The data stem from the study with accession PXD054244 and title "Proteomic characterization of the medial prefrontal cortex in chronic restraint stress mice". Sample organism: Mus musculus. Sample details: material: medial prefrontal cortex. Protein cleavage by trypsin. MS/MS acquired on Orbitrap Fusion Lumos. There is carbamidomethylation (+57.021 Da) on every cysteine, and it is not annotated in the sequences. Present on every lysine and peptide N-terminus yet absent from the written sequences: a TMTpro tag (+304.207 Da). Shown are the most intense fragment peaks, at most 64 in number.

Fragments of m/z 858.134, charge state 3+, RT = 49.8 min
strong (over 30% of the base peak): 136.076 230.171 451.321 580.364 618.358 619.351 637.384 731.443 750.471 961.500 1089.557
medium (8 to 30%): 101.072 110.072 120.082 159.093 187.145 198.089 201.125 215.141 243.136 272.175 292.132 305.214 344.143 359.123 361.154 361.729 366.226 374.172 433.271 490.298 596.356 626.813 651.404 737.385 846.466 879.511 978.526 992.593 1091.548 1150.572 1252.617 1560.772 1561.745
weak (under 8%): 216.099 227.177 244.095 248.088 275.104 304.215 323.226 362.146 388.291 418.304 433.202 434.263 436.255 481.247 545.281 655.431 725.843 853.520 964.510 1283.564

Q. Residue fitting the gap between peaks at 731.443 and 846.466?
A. The observed gap, 115.023, agrees with the residue mass of aspartate (D), 115.027.

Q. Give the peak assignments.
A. 637.384 is y3+ | 451.321 is y1+ | 1089.557 is b7+ | 618.358 is b3+ | 136.076 is immonium Y | 731.443 is b4+ | 961.500 is b6+ | 580.364 is y2+ | 750.471 is y4+ | 433.271 is b1+ | 846.466 is b5+ | 101.072 is immonium Q | 1252.617 is b8+ | 305.214 is whole tag | 879.511 is y5+ | 198.089 is internal QS-H2O | 243.136 is internal LE | 292.132 is internal QY | 215.141 is internal LE-CO | 490.298 is b2+ | 359.123 is internal DDQ | 992.593 is y6+ | 201.125 is internal SL | 216.099 is internal QS | 244.095 is internal DQ | 227.177 is internal LL

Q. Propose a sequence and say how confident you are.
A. QGQIDDQYQSLLELGEK (99%)